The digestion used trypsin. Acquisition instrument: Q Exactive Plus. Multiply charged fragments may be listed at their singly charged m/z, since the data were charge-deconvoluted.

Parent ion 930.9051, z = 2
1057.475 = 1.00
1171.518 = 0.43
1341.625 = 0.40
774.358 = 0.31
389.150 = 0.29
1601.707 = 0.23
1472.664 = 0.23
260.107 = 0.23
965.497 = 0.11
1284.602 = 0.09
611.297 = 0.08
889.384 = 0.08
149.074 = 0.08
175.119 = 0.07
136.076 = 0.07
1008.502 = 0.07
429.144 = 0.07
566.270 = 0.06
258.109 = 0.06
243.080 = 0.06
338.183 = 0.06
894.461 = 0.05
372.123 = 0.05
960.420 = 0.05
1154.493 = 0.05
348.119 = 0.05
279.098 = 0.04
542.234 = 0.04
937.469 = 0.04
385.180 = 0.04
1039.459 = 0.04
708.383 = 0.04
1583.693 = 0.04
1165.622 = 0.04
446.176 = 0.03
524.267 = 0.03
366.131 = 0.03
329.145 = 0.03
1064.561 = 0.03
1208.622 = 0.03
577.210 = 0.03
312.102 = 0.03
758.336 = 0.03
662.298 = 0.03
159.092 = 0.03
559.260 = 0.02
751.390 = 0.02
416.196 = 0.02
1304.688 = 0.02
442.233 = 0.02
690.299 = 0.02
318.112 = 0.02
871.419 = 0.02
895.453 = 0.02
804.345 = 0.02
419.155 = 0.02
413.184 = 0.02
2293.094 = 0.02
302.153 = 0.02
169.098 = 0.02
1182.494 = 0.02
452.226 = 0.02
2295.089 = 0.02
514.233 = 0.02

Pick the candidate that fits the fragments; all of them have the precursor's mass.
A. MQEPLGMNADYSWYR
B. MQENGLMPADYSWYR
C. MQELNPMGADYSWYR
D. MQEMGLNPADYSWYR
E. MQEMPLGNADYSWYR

Final answer: D, MQEMGLNPADYSWYR. Totals of matched b and y ions: 11 for A, 13 for B, 11 for C, 18 for D and 12 for E.

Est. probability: 0.99
Peak identities:
- y1, 175.119
- y2, 338.183
- y3, 524.267
- y4, 611.297
- y5, 774.358
- y6, 889.384
- y7, 960.420
- y8, 1057.475
- y9, 1171.518
- y10, 1284.602
- y11, 1341.625
- y12, 1472.664
- y13, 1601.707
- b2, 260.107
- b3, 389.150
- b5, 577.210
- b6, 690.299
- b7, 804.345
- y8-H2O, 1039.459
- y9-NH3, 1154.493
- y13-H2O, 1583.693
- b2-NH3, 243.080
- b3-NH3, 372.123
- a6, 662.298
- int(PA), 169.098
- int(QE), 258.109
- int(DY), 279.098
- int(MGL), 302.153
- int(EMG), 318.112
- int(DYS-H2O), 348.119
- int(DYS), 366.131
- int(MGLN), 416.196
- int(QEMG), 446.176
- imm. Y, 136.076
- imm. W, 159.092